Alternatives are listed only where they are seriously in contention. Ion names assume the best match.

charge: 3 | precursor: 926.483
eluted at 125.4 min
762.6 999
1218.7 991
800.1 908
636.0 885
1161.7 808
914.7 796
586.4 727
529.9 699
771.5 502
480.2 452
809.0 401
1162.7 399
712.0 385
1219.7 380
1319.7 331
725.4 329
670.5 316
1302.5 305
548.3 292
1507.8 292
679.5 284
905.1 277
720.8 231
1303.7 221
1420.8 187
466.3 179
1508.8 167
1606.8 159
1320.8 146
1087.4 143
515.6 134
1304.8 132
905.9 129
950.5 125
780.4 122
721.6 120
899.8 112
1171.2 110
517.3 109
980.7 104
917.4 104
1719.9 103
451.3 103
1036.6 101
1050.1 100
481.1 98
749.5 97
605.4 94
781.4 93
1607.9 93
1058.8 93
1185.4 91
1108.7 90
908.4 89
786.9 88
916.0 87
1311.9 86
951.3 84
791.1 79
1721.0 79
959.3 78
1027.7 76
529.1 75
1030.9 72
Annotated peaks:
- y5, 605.4
- y8, 950.5
- y10, 1161.7
- y11, 1218.7
- y12, 1319.7
- y13, 1420.8
- y14, 1507.8
- y15, 1606.8
- y16, 1719.9
- b3, 725.4
- b5++, 480.2
- b6++, 529.9
- b7++, 586.4
- b8++, 636.0
- b9++, 679.5
- b11++, 780.4
- b12++, 809.0
- b14++, 914.7
- b16++, 1036.6
- b17++, 1087.4
- b21++, 1302.5
- b11-H2O++, 771.5
- b12-H2O++, 800.1
- b19-H2O++, 1185.4
- y8 13C, 951.3
- y10 13C, 1162.7
- y11 13C, 1219.7
- y12 13C, 1320.8
- y14 13C, 1508.8
- y15 13C, 1607.9
- y16 13C, 1721.0
Sequence: (tmtpro)-EYQPHVIVSTTGPNPFTTLTDR
Estimated confidence: 99%
Alternative assignments: nothing close
PTMs: a TMTpro tag on the N-terminus
Monoisotopic mass: 2776.4356 Da
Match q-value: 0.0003
Protein match: Alpha-adducin (ADD1, P35611)

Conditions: The sample was obtained from Homo sapiens. Proximity labeling screen to identify signaling partners of the G protein alpha subunit Galphaq in HEK293A cells using TurboID fused to wild-type or constitutively active (Q209L) Galphaq, with a plasma membrane-targeted TurboID-CaaX as a non-specific control, each in triplicate. Biotinylated proteins were captured by streptavidin and quantified by TMT10plex multiplexed LC-MS/MS. Proteins were proteolysed with trypsin. The peptide ions were fragmented by CID; the mass spectrometer was Orbitrap Fusion. Fragment masses are of low resolution, good to about 0.5 m/z.